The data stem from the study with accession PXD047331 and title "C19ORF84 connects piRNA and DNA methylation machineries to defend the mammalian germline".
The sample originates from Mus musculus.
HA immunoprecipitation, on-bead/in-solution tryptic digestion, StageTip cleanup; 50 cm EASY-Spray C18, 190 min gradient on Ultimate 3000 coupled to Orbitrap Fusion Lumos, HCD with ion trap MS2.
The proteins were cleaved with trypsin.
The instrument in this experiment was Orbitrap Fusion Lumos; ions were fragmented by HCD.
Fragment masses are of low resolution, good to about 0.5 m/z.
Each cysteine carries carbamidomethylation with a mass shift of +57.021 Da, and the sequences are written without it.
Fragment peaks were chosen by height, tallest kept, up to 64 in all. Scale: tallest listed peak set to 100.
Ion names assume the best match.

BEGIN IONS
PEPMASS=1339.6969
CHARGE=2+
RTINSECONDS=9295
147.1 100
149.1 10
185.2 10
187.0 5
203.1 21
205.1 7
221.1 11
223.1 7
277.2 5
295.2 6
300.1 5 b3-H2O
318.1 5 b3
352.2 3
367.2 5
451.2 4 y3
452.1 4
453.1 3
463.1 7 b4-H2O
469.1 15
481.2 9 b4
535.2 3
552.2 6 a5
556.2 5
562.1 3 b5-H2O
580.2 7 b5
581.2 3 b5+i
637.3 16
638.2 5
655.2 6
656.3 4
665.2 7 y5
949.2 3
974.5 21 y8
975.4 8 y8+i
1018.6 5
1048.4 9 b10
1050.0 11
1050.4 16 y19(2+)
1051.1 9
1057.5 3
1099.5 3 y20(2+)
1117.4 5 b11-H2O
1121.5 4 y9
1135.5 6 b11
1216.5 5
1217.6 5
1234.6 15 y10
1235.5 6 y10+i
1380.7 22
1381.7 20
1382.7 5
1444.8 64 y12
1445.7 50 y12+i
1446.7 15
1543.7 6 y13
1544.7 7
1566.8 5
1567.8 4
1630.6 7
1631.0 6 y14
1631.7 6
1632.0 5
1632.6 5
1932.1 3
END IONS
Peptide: ESTYVPASNVSVPLLM(+15.99)PLVTLM(+15.99)ER (0.98)
PTMs: oxidation on M16 and oxidation on M22
Chemical formula: C118H196N28O38S2
Calculated mass: 2677.3707 Da
Precursor error: +3.2 ppm
Share of listed intensity explained: 41%
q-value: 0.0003
Protein: Breast cancer anti-estrogen resistance protein 3 homolog (Bcar3, Q9QZK2)
Location: 691-714
Organism: Mus musculus
Observed mass: 2677.379 Da